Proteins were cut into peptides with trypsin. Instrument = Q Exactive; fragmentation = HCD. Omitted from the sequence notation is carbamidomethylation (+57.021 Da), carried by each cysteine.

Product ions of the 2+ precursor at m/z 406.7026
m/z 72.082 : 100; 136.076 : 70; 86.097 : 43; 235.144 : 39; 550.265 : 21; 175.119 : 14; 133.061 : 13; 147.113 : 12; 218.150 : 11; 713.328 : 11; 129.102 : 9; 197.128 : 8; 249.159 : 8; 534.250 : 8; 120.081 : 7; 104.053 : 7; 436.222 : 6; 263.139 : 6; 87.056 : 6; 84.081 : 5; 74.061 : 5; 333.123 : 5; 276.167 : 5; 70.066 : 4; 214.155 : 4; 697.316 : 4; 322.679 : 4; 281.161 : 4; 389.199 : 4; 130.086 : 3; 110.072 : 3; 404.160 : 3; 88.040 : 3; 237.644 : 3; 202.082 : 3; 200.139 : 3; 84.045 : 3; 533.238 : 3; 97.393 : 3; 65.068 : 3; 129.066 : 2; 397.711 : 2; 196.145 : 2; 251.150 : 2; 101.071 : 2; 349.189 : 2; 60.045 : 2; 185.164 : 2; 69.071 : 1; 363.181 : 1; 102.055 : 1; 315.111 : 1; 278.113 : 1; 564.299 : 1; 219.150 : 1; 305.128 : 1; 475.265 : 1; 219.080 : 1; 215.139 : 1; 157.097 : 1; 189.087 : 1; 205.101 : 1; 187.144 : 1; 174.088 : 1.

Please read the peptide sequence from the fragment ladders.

The precursor appears at m/z 406.7026 with charge 2+; its neutral mass is 811.391 Da.

y-ion series, C-terminus onward, starting at 19.018 (water plus a proton):
y1 147.113: +128.095 = K
y2 218.150: +71.037 = A
y3 349.189: +131.039 = M
y4 436.222: +87.033 = S
y5 550.265: +114.043 = N
y6 713.328: +163.063 = Y
From the last y ion to the whole peptide (MH+): 99.07 = V

So the match is VYNSMAK, and its mass works out to 811.390 Da.

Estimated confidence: 99%
Matched peaks:
147.113  y1
218.150  y2
349.189  y3
436.222  y4
550.265  y5
713.328  y6
263.139  b2
129.102  y1-H2O
130.086  y1-NH3
200.139  y2-H2O
533.238  y5-NH3
235.144  a2
174.088  internal NS-CO
202.082  internal NS
219.080  internal SM
278.113  internal YN
315.111  internal NSM-H2O
333.123  internal NSM
404.160  internal NSMA
60.045  immonium S
72.082  immonium V
84.081  immonium K-NH3
87.056  immonium N
104.053  immonium M
136.076  immonium Y